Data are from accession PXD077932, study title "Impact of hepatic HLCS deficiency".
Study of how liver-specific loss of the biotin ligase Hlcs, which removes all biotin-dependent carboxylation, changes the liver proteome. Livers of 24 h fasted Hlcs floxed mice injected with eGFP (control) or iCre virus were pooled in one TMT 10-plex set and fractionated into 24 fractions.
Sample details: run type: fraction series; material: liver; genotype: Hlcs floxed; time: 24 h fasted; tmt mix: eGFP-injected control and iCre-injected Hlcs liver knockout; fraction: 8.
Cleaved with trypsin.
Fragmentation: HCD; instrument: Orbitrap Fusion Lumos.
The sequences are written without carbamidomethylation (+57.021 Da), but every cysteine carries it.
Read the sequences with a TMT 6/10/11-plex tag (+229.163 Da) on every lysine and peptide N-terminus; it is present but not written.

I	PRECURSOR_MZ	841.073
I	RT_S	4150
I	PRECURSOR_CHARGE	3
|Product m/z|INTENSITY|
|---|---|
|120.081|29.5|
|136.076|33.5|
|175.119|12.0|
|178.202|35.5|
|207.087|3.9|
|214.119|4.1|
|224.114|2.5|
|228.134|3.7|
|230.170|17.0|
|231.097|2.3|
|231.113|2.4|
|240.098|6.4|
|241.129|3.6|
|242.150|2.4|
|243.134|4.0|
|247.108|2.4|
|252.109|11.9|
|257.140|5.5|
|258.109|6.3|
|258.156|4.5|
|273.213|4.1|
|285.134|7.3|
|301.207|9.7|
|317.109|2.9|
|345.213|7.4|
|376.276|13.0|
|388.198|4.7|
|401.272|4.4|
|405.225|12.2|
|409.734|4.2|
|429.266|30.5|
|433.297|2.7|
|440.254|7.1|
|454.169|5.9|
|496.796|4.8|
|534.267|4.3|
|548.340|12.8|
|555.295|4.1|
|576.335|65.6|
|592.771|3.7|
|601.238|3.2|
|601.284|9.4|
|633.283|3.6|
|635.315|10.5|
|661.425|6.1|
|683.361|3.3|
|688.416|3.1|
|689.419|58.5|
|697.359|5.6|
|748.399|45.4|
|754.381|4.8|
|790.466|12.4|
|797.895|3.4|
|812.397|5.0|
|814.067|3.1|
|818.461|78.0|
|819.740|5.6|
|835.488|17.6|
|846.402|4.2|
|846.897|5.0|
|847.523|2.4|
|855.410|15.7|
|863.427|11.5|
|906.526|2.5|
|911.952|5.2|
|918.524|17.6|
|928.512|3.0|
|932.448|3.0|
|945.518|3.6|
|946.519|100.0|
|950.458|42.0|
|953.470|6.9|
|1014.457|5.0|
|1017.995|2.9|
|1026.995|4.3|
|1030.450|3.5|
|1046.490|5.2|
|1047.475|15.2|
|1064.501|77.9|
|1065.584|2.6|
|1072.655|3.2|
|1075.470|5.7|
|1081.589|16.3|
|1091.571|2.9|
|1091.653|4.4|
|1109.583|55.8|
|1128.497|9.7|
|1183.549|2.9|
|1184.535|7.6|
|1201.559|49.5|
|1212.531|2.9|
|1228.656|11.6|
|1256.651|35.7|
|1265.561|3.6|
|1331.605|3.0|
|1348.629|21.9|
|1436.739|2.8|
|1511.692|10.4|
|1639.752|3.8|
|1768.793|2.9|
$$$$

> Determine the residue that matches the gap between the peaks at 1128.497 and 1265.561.
Here the gap is 137.064, a match for histidine (H) with its residue mass of 137.059.

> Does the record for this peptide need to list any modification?
Yes. What should be reported: oxidation on M17.

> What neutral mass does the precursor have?
That works out to 2520.197 Da: (m/z − 1.00728) × 3.

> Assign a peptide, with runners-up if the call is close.
AQFLEQYFHNSDLTEFM[Oxidation]R
Assignment confidence: almost certain

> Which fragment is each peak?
{"b6": 946.519, "b5": 818.461, "y9-64": 1064.501, "b3": 576.335, "b4": 689.419, "b7": 1109.583, "y10-64": 1201.559, "y6-64": 748.399, "y8-64": 950.458, "b8": 1256.651, "Y immonium": 136.076, "b2": 429.266, "F immonium": 120.081, "y11-64": 1348.629, "a6": 918.524, "intact tag": 230.170, "a7": 1081.589, "b12^2": 855.410, "a3": 548.340, "a5": 790.466, "y3-64": 405.225, "y1": 175.119, "internal HN": 252.109, "a8": 1228.656, "y7-64": 863.427, "y5-64": 635.315, "y12-64": 1511.692, "y9": 1128.497, "b1": 301.207, "y10-64^2": 601.284, "internal FH": 285.134, "b14-18^2": 953.470, "internal EQ-18": 240.098, "internal EQ": 258.109, "a4": 661.425, "internal HNSD": 454.169, "parent-64^3": 819.740, "b9^2": 697.359, "internal FH-28": 257.140, "b13^2": 911.952, "y6": 812.397, "y8": 1014.457, "b12-17^2": 846.897, "b10^2": 754.381, "y2-64": 258.156, "a2": 401.272, "y4-64": 534.267, "b15^2": 1026.995, "b12-18^2": 846.402, "a1": 273.213, "internal LE": 243.134, "y13-64": 1639.752, "y10": 1265.561, "y10^2": 633.283, "b11^2": 797.895, "b6-18": 928.512, "internal NSD": 317.109, "y14-64": 1768.793, "b15-18^2": 1017.995, "b7-18": 1091.571, "internal HN-28": 224.114, "internal TE": 231.097}

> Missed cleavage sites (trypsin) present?
The peptide contains none.

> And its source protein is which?
Tripeptidyl-peptidase 1 (Tpp1, O89023), residues 227 to 244.